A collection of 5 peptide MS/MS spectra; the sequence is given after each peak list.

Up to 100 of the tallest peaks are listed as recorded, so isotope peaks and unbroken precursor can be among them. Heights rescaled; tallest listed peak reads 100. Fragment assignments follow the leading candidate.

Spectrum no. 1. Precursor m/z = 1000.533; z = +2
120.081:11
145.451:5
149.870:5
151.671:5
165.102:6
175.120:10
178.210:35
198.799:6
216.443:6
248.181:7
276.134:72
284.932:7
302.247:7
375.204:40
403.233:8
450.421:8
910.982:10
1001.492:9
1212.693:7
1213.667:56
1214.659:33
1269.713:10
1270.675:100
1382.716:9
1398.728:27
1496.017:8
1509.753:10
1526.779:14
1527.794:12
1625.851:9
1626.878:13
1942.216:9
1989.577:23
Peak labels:
| m/z | ion |
|---|---|
| 1270.675 | y11 |
| 276.134 | b2 |
| 1213.667 | y10 |
| 375.204 | b3 |
| 1398.728 | y12 |
| 1526.779 | y13 |
| 1527.794 | y13 M+1 |
| 120.081 | imm. F |
| 1509.753 | y13-NH3 |
| 175.120 | y1 |
| 1625.851 | y14 |
| 403.233 | y3 |
Best hit: FQVVQQGPPIEVFQLN[+0.9840]R
Conf.: good, 90%
PTMs: deamidation on N16
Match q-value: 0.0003

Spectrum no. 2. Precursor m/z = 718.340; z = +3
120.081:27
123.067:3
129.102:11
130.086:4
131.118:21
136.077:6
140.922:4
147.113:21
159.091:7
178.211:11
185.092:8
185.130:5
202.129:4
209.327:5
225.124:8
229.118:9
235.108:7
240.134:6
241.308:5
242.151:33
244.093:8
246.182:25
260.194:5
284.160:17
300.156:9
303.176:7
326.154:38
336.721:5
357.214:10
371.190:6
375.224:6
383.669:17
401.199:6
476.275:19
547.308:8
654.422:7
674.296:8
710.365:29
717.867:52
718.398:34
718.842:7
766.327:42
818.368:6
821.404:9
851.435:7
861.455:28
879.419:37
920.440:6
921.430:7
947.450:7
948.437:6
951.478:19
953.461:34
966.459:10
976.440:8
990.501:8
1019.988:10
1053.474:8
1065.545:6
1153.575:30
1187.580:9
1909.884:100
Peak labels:
| m/z | ion |
|---|---|
| 766.327 | b7 |
| 879.419 | b8 |
| 953.461 | y8 |
| 242.151 | b2 |
| 710.365 | y6 |
| 120.081 | imm. F |
| 246.182 | y2 |
| 147.113 | y1 |
| 476.275 | y4 |
| 129.102 | y1-H2O |
| 357.214 | y3-H2O |
| 966.459 | b9 |
| 229.118 | int EV |
| 1187.580 | y10 |
| 821.404 | y7-NH3 |
| 225.124 | b2-NH3 |
| 547.308 | y5 |
| 244.093 | int DQ |
| 1053.474 | b10 |
| 235.108 | int SF |
| 136.077 | imm. Y |
| 948.437 | b9-H2O |
| 375.224 | y3 |
| 130.086 | y1-NH3 |
Best hit: LQASVQDLSSFDQYATEVK with an aluminium ion in place of three protons (+23.958 Da); the site is not settled
Conf.: good, 90%

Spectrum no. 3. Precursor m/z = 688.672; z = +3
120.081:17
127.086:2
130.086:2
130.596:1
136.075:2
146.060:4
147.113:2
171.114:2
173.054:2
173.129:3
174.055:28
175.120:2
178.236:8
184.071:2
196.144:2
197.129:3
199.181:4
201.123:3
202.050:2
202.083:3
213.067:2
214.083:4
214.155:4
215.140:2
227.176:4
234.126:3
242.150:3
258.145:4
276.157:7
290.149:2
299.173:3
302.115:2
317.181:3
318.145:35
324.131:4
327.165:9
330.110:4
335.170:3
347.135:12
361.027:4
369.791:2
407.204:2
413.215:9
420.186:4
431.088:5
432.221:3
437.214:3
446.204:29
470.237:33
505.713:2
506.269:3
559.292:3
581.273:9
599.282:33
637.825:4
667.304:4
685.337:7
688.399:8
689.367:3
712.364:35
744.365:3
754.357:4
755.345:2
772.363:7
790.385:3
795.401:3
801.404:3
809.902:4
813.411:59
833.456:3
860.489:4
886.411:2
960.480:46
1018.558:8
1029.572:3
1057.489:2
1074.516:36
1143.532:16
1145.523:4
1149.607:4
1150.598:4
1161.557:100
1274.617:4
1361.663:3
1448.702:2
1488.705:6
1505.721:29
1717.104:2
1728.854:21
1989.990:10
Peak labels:
| m/z | ion |
|---|---|
| 1161.557 | y10 |
| 813.411 | y7 |
| 960.480 | y8 |
| 1074.516 | y9 |
| 318.145 | b2 |
| 712.364 | y6 |
| 470.237 | y4 |
| 599.282 | y5 |
| 446.204 | b3 |
| 1505.721 | y14 |
| 1728.854 | y16-H2O |
| 120.081 | imm. F |
| 1143.532 | y10-H2O |
| 347.135 | int W[+31.9898]Q |
| 413.215 | y3 |
| 581.273 | y10++ |
| 276.157 | y2 |
| 772.363 | b7-H2O |
| 685.337 | b6-H2O |
| 1488.705 | y14-NH3 |
| 258.145 | y2-H2O |
| 809.902 | y15++ |
| 214.155 | int QL-CO |
| 637.825 | y11++ |
| 324.131 | int EGH |
| 299.173 | int QLG |
| 790.385 | b7 |
| 801.404 | y15-NH3++ |
| 437.214 | int LEGH |
| 795.401 | y7-H2O |
| 559.292 | b4 |
| 173.129 | int SI-CO |
| 197.129 | int TL-H2O |
| 202.083 | int SN |
| 242.150 | int QL |
| 1361.663 | y12 |
| 201.123 | int SI |
| 744.365 | y14-H2O++ |
| 1448.702 | y13 |
| 1057.489 | y9-NH3 |
| 407.204 | y7++ |
| 147.113 | y1 |
| 290.149 | a2 |
| 886.411 | b16-NH3++ |
| 215.140 | int TL |
| 130.086 | y1-NH3 |
| 184.071 | int SN-H2O |
| 171.114 | int LG |
Best hit: VW[+31.9898]QLGSSISNFTLEGHEK
Conf.: good, 90%
PTMs: dioxidation on W2
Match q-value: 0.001

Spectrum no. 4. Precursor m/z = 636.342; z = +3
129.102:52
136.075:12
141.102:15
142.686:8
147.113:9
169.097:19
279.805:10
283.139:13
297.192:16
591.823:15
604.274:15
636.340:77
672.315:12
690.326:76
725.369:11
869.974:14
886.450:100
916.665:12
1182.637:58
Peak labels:
| m/z | ion |
|---|---|
| 886.450 | y8 |
| 636.340 | p+++ |
| 690.326 | y6 |
| 1182.637 | y11 |
| 129.102 | y1-H2O |
| 169.097 | b2 |
| 297.192 | int PAK |
| 591.823 | y11++ |
| 141.102 | a2 |
| 869.974 | y16++ |
| 283.139 | b3 |
| 672.315 | y6-H2O |
| 725.369 | b7 |
| 147.113 | y1 |
Best hit: PANELTVPAKPVPEETSK
Conf.: good, 90%
PTMs: none
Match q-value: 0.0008

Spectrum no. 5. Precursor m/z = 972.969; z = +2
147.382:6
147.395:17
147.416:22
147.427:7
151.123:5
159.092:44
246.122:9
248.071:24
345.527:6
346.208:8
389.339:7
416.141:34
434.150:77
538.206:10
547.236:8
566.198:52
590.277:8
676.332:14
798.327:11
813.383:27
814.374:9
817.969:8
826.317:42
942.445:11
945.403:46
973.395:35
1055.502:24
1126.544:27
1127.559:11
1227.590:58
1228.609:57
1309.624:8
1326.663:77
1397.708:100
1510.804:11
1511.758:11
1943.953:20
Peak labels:
| m/z | ion |
|---|---|
| 1397.708 | y13 |
| 434.150 | b3 |
| 1326.663 | y12 |
| 1227.590 | y11 |
| 159.092 | imm. W |
| 416.141 | b3-H2O |
| 813.383 | y7 |
| 1126.544 | y10 |
| 1055.502 | y9 |
| 248.071 | b2 |
| 676.332 | y6 |
| 942.445 | y8 |
| 1510.804 | y14 |
| 547.236 | b4 |
| 1309.624 | y12-NH3 |
| 346.208 | y3 |
Best hit: C[+57.0215]SWLAVTALEHSNEAQK isolated at M+1
Conf.: firm, 99%
PTMs: carbamidomethylation on C1
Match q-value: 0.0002

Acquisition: The study covers Spodoptera frugiperda and Trichoplusia ni. The peptides come from proteins digested with trypsin. The peak lists were processed by MaxQuant, which moves fragments of known charge to their 1+ m/z.